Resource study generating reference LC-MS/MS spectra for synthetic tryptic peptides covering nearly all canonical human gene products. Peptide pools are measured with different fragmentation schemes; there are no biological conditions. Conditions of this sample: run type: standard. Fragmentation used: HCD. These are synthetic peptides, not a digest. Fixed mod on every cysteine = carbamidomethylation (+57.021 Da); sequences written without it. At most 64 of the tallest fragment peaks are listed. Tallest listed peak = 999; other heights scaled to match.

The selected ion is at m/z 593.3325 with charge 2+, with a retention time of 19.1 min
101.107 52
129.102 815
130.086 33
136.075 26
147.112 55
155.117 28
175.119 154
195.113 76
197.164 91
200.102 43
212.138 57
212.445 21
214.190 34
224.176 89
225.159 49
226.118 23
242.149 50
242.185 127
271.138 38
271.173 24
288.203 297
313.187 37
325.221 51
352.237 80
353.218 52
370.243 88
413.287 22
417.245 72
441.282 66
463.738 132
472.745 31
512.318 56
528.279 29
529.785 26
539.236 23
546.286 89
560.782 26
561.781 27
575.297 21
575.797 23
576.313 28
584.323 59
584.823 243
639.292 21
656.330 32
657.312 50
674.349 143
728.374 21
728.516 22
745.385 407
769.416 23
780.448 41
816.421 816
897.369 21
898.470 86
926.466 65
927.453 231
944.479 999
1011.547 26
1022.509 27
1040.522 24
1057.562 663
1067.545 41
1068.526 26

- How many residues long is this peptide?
  Its length is 10 residues.

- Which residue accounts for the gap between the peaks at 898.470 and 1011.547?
  For a gap of 113.077, the match is leucine or isoleucine (L/I), with residue mass 113.084.

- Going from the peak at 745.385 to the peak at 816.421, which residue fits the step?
  A gap of 71.036 fits alanine (A), residue mass 71.037.

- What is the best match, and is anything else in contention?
  KLQAAQEELR - 99%

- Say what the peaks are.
  a1: 101.107
y1: 175.119
int QA: 200.102
a2: 214.190
b2-H2O: 224.176
b2-NH3: 225.159
int LQ: 242.149
b2: 242.185
int QAA: 271.138
y2-NH3: 271.173
y2: 288.203
int LQA: 313.187
b3-H2O: 352.237
b3-NH3: 353.218
b3: 370.243
a4: 413.287
y3: 417.245
b4: 441.282
y8-H2O++: 463.738
y8++: 472.745
b5: 512.318
y4-H2O: 528.279
y4: 546.286
precursor-H2O++: 584.323
precursor-NH3++: 584.823
y5-H2O: 656.330
y5-NH3: 657.312
y5: 674.349
y6: 745.385
b7: 769.416
y7: 816.421
b8: 898.470
y8-H2O: 926.466
y8-NH3: 927.453
y8: 944.479
b9: 1011.547
y9: 1057.562

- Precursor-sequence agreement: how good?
  The deviation from the calculated m/z of 593.3329 is -0.7 ppm.